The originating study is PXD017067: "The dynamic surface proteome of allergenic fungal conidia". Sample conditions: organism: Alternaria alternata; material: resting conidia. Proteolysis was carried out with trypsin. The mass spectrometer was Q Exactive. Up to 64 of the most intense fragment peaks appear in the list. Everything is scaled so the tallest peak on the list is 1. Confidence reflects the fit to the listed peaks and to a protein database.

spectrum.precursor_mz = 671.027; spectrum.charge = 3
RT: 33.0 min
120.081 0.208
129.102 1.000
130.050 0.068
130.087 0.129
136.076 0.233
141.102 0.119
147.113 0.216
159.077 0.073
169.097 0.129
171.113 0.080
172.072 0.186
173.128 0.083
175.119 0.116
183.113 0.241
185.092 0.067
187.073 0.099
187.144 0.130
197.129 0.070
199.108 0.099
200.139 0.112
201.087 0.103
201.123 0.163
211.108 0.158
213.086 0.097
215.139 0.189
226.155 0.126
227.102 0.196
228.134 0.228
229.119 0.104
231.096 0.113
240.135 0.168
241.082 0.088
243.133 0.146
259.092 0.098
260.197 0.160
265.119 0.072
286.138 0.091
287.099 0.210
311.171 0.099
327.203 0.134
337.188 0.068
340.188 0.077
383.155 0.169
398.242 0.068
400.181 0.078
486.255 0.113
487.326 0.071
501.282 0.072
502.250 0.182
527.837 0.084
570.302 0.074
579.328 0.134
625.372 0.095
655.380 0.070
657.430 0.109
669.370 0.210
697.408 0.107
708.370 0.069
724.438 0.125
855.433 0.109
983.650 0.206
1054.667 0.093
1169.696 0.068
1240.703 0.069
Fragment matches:
- y1, 147.113
- y2, 260.197
- y4, 487.326
- y6, 657.430
- y10, 1054.667
- y10 2+, 527.837
- y11, 1169.696
- y12, 1240.703
- b2, 228.134
- b4, 400.181
- y1-H2O, 129.102
- y1-NH3, 130.087
- b2-NH3, 211.108
- b4-NH3, 383.155
- a2, 200.139
Putative IDs:
  INGDIEEADAPTKAVQVLK: very strong
PTMs: none
Formula: C87H147N23O31
Matched intensity: 31%
Bonds covered: 9 of 18
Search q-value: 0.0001
Specificity: one end was not made by the enzyme